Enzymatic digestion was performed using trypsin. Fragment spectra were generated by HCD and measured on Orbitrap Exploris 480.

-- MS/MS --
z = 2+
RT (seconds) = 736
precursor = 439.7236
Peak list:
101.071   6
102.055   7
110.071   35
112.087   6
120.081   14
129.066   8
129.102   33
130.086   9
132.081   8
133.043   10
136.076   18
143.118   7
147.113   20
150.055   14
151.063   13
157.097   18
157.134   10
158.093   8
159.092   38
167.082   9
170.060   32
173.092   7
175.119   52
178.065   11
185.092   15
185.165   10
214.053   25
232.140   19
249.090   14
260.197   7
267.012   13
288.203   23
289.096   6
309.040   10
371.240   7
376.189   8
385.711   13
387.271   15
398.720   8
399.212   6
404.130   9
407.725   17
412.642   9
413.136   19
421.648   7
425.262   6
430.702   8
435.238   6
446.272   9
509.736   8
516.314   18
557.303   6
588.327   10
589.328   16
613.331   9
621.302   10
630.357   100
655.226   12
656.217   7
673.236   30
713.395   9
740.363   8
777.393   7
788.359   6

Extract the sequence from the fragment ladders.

The neutral mass of the precursor (m/z 439.7236, 2+) is 877.433 Da.

Start at 19.018 (water plus a proton) and follow the y series from the C-terminus:
y1 175.119: +156.101 = R
y2 288.203: +113.084 = L/I
y3 387.271: +99.068 = V
y4 516.314: +129.043 = E
y5 630.357: +114.043 = N
y6 777.393: +147.036 = M(+15.99)
What is left from the last y ion to MH+: 101.05 = T

Sequence matched: TM[Oxidation]NEVLR (theoretical mass 877.433 Da). The steps do not tell L from I, so the letters chosen there are not shown by the ladders.

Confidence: high
Assigned peaks: 630.357 = y5 | 175.119 = y1 | 288.203 = y2 | 516.314 = y4 | 407.725 = precursor-CH4SO²⁺ | 387.271 = y3 | 185.092 = b2-CH4SO | 249.090 = b2 | 613.331 = y5-NH3 | 713.395 = y6-CH4SO | 158.093 = y1-NH3 | 777.393 = y6 | 102.055 = imm. E | 112.087 = imm. R-NH3